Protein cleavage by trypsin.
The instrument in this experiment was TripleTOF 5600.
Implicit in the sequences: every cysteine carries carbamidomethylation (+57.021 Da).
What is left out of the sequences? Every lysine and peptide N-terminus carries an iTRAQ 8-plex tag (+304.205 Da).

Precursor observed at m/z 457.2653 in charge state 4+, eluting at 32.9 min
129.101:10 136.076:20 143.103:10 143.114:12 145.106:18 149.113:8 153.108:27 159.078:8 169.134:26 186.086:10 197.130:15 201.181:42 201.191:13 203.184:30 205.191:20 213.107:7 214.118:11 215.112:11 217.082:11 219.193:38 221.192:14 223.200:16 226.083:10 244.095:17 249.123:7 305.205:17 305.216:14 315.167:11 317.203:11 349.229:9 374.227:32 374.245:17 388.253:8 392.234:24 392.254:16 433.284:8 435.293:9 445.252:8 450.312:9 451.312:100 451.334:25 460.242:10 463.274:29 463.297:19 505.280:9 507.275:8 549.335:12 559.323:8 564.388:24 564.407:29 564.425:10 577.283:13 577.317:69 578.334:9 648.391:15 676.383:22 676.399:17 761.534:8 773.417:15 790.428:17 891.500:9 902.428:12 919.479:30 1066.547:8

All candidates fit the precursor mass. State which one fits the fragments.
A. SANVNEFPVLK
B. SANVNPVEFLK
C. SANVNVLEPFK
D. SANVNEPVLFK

Best fit: A

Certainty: secure
Ions assigned: 451.312 y(1); 564.407 y(2); 463.274 b(2); 577.317 b(3); 676.399 b(4); 790.428 b(5); 919.479 b(6); 1066.547 b(7); 559.323 b(3)-18; 773.417 b(5)-17; 435.293 a(2); 549.335 a(3); 648.391 a(4)